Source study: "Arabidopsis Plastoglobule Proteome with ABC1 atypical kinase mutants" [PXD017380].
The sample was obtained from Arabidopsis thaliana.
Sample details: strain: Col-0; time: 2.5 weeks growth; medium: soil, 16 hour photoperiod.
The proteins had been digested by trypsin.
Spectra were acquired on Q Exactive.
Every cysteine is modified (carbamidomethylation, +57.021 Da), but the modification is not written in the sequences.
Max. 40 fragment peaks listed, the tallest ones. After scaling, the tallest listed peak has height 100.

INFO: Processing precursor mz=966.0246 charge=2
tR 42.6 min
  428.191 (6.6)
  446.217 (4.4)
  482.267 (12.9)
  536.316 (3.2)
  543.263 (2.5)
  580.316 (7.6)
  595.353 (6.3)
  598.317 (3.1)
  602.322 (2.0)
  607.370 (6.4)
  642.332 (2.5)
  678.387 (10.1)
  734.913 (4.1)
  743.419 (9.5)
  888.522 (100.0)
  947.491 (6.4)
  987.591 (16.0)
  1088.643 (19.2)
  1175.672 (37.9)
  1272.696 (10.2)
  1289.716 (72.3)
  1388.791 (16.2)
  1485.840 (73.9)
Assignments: 482.267 -> internal PIAAE, 536.316 -> y4, 543.263 -> b5, 595.353 -> internal PIAAEI, 642.332 -> b6, 678.387 -> y6, 734.913 -> y14-NH3^2, 743.419 -> y14^2, 888.522 -> y8, 987.591 -> y9, 1088.643 -> y10, 1175.672 -> y11, 1272.696 -> y12-NH3, 1289.716 -> y12, 1388.791 -> y13, 1485.840 -> y14
Matches:
1) MISNPVNSTVPIAAEIFK, 99%
Mods: none
Mass error: +5.8 ppm
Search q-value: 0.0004
Termini: one end was not made by the enzyme
Stretches of unproven order: M1-N4, P11-I12, E15-K18